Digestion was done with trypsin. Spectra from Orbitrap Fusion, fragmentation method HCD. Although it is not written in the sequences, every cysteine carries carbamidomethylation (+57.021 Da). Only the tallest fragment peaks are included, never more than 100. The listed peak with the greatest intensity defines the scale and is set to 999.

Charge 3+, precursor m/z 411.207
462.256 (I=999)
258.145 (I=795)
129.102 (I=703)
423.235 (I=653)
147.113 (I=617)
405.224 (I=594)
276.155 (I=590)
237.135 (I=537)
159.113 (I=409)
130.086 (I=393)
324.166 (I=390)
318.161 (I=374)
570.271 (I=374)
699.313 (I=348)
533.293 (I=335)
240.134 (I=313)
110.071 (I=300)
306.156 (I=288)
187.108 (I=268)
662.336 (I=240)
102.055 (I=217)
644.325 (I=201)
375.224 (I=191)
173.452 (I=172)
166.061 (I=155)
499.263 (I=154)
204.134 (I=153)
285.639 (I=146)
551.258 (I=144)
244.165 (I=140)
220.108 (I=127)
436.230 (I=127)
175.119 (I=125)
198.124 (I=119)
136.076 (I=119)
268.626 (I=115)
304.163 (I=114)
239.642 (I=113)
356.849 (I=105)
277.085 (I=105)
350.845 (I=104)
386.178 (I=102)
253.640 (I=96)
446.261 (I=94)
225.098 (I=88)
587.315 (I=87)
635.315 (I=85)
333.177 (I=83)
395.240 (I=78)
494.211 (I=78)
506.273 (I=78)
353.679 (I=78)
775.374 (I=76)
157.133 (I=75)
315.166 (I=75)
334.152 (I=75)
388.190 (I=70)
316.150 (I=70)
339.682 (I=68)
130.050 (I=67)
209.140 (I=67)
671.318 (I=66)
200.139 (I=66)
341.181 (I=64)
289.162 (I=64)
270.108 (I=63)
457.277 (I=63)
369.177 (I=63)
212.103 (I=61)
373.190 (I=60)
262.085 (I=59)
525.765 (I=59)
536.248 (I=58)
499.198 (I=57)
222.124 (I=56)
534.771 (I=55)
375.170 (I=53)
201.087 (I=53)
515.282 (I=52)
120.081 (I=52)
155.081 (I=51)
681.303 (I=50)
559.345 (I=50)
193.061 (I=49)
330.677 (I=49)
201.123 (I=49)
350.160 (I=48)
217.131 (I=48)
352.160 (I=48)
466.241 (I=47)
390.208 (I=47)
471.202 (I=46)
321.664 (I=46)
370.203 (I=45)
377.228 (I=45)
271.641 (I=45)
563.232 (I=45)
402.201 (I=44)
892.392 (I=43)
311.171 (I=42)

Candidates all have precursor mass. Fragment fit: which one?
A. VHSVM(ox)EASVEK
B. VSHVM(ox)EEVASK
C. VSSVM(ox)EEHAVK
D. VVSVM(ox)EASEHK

A

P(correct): 0.99
Matched peaks:
ion	m/z
y1	147.113
y2	276.155
y3	375.224
y4	462.256
y5	533.293
y6	662.336
b2	237.135
b3	324.166
b4	423.235
b5	570.271
b5 2+	285.639
b6	699.313
b6 2+	350.160
y1-H2O	129.102
y1-NH3	130.086
y2-H2O	258.145
y5-H2O	515.282
y6-H2O	644.325
b3-H2O	306.156
b4-H2O	405.224
b5-CH4SO	506.273
b6-CH4SO	635.315
b6-H2O	681.303
a2	209.140
a4	395.240
a6	671.318
internal SV-CO	159.113
internal SV	187.108
internal EA	201.087
internal HS	225.098
internal M(ox)E	277.085
internal SVE	316.150
internal HSVM(ox)	471.202
E immonium	102.055
H immonium	110.071